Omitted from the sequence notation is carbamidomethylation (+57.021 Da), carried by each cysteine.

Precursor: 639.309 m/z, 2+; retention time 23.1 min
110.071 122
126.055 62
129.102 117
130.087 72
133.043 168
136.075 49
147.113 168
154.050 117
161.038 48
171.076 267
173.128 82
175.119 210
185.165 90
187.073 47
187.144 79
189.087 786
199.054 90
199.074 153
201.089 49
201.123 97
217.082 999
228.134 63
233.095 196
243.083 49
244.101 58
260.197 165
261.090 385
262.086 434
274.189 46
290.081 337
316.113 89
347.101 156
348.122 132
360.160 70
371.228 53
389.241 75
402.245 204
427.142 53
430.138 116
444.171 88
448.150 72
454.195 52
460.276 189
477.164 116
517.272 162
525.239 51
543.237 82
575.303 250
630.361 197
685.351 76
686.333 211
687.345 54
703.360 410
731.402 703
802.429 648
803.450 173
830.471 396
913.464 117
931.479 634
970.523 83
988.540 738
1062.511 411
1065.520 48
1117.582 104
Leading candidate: CEGTVTLDQVR (99%)
Modified residues: only the fixed ones
Theoretical neutral mass: 1276.6082 Da
Order not fixed by the main ion series: none
Explained peaks: 175.119 = y1, 274.189 = y2, 402.245 = y3, 517.272 = y4, 630.361 = y5, 731.402 = y6, 830.471 = y7, 988.540 = y9, 1117.582 = y10, 290.081 = b2, 347.101 = b3, 448.150 = b4, 970.523 = y9-H2O, 430.138 = b4-H2O, 133.043 = a1, 262.086 = a2

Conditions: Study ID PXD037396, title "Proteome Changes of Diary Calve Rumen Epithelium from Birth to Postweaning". The sample originates from Bos taurus. Experimental condition: strain: Holstein; material: rumen epithelium. enzyme=trypsin. Fragmentation by HCD; spectra measured on Q Exactive HF.